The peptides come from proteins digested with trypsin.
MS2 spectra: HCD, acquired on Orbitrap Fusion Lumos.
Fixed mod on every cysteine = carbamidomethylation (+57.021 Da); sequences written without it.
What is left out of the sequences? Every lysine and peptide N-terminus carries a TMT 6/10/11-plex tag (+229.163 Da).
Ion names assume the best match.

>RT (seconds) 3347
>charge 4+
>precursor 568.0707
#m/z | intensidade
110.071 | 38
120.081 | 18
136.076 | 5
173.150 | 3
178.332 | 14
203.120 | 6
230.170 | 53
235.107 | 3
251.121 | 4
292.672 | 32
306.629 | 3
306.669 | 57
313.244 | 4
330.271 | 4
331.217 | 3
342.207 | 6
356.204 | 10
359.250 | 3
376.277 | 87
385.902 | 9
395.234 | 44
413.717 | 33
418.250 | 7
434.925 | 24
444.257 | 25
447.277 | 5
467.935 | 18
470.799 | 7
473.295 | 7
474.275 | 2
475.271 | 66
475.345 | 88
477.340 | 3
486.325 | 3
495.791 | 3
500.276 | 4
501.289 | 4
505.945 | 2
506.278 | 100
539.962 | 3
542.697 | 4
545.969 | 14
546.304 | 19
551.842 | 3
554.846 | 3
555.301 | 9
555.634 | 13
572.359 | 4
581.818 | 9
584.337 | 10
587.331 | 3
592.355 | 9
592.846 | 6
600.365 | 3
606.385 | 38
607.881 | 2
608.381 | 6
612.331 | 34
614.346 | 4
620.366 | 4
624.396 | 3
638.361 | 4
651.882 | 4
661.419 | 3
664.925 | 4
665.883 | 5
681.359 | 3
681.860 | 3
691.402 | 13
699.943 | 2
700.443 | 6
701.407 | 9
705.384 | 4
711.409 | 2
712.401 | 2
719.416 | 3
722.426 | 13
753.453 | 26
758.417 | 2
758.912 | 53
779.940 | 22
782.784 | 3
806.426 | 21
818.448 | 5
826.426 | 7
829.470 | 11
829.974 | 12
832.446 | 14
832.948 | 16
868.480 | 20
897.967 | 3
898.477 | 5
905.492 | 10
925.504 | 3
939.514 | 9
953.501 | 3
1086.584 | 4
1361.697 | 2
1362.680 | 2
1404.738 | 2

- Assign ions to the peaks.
  H immonium (110.07), F immonium (120.08), cleaved tag (230.17), b4^2+ (306.67), b1 (331.22), b5^2+ (356.20), y1-NH3 (359.25), y1 (376.28), b7^3+ (395.23), b6^2+ (413.72), b2 (418.25), b8^3+ (444.26), a3 (447.28), b9^3+ (467.94), int. DK (473.30), b3 (475.27), y2 (475.35), b10^3+ (506.28), b11^3+ (555.30), b11^3+ isotope (555.63), int. VDK (572.36), a4 (584.34), y3 (606.39), b4 (612.33), int. DKF (620.37), b8^2+ (665.88), int. DKFA (691.40), y8^2+ (722.43), y4 (753.45), b10^2+ (758.91), y9^2+ (779.94), b6 (826.43), y10^2+ (829.47), y10^2+ isotope (829.97), b11^2+ (832.45), b11^2+ isotope (832.95), y5 (868.48), b12^2+ (897.97), y6 (939.51), y7 (1086.58)

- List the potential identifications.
  TSGHVDKFADFMVK - 99%

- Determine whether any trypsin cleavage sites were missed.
  Cleavage did not occur after K7; the total is 1.

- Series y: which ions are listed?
  y1, y2, y3, y4, y5, y6, y7, y8, y9 and y10.

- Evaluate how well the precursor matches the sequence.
  The theoretical value, m/z 568.0709, yields a relative error of -0.4 ppm.